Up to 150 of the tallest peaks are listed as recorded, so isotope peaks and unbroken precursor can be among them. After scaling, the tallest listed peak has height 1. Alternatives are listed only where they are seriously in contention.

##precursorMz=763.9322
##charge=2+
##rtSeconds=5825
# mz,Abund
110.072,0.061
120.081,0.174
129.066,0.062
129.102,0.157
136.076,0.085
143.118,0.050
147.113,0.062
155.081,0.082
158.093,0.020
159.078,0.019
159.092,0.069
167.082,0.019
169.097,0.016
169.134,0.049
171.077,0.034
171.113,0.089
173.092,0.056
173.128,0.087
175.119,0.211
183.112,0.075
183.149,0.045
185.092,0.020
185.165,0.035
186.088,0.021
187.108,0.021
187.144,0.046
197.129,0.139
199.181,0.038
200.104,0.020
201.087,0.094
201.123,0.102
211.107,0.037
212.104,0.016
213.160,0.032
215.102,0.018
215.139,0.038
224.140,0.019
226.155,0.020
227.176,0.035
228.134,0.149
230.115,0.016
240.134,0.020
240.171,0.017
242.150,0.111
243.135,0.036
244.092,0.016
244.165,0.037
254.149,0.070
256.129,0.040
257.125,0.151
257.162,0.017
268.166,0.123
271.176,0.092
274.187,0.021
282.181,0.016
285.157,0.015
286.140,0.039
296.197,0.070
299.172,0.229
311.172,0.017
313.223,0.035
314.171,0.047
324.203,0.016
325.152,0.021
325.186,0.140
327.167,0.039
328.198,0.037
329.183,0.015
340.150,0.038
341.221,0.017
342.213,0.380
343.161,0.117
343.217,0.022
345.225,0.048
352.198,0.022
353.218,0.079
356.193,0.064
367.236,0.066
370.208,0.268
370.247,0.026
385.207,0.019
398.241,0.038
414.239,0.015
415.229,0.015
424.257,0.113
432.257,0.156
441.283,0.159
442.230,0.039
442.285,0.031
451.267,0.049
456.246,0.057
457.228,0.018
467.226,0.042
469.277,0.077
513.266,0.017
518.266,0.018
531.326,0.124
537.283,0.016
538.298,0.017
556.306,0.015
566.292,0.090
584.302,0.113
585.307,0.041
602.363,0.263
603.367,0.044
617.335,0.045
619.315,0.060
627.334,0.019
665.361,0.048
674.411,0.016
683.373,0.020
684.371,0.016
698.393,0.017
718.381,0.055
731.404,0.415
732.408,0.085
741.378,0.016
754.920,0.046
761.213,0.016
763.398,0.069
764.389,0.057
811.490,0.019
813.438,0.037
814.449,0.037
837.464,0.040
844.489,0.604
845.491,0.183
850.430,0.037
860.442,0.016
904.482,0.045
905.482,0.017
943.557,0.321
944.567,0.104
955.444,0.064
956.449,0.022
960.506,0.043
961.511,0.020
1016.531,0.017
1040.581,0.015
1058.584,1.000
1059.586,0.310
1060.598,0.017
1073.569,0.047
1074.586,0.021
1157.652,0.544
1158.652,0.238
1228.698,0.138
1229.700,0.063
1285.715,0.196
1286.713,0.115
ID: AGLGAVDVLEAVSAVR (99%)
Molecular formula: C66H115N19O22 | Theoretical neutral mass: 1525.8464 Da | Precursor error: +2.3 ppm | Backbone bonds with an ion: 14 of 15 | Source protein: Heavy metal efflux pump, CzcA family (MXAN_3449, Q1D6S7) | Residues: 730-745 | Neutral mass: 1525.850 Da | Order not shown by the fragments: A1-G2
Peak identities: 175.119 -> y1+ +R | 274.187 -> y2+ +V | 345.225 -> y3+ +A | 432.257 -> y4+ +S | 531.326 -> y5+ +V | 602.363 -> y6+ +A | 731.404 -> y7+ +E | 844.489 -> y8+ +L | 943.557 -> y9+ +V | 1058.584 -> y10+ +D | 1157.652 -> y11+ +V | 1228.698 -> y12+ +A | 1285.715 -> y13+ +G | 129.066 -> b2+ +AG | 242.150 -> b3+ +L | 299.172 -> b4+ +G | 370.208 -> b5+ +A | 469.277 -> b6+ +V | 584.302 -> b7+ +D | 683.373 -> b8+ +V | 158.093 -> y1-NH3+ | 257.162 -> y2-NH3+ | 328.198 -> y3-NH3+ | 415.229 -> y4-NH3+ | 1040.581 -> y10-H2O+ | 224.140 -> b3-H2O+ | 352.198 -> b5-H2O+ | 451.267 -> b6-H2O+ | 566.292 -> b7-H2O+ | 665.361 -> b8-H2O+ | 271.176 -> a4+ | 342.213 -> a5+ | 441.283 -> a6+ | 556.306 -> a7+ | 754.920 -> parent-H2O++ | 143.118 -> internal GL-CO | 159.078 -> internal SA | 169.097 -> internal VS-H2O | 171.113 -> internal GL | 173.092 -> internal EA-CO | 185.165 -> internal VL-CO | 187.108 -> internal VS | 201.087 -> internal EA | 213.160 -> internal VL | 215.102 -> internal VD | 215.139 -> internal LE-CO | 228.134 -> internal GLG | 243.135 -> internal LE | 286.140 -> internal AVD | 314.171 -> internal VDV | 329.183 -> internal AVSA | 341.221 -> internal LGAV | 343.161 -> internal GAVD | 385.207 -> internal AVDV | 457.228 -> internal DVLE | 343.217 -> a5+ iso1 | 442.285 -> a6+ iso1 | 585.307 -> b7+ iso1 | 603.367 -> y6+ iso1 | 684.371 -> b8+ iso1 | 732.408 -> y7+ iso1 | 845.491 -> y8+ iso1 | 944.567 -> y9+ iso1 | 1059.586 -> y10+ iso1 | 1060.598 -> y10+ iso2 | 1158.652 -> y11+ iso1 | 1229.700 -> y12+ iso1 | 1286.713 -> y13+ iso1

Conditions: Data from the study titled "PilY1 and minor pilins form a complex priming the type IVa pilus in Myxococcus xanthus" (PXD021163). The sample is from Myxococcus xanthus DK 1622. Experimental condition: strain: DK1622 derivative. Peptides were produced with trypsin as the protease. Acquisition instrument: Q Exactive.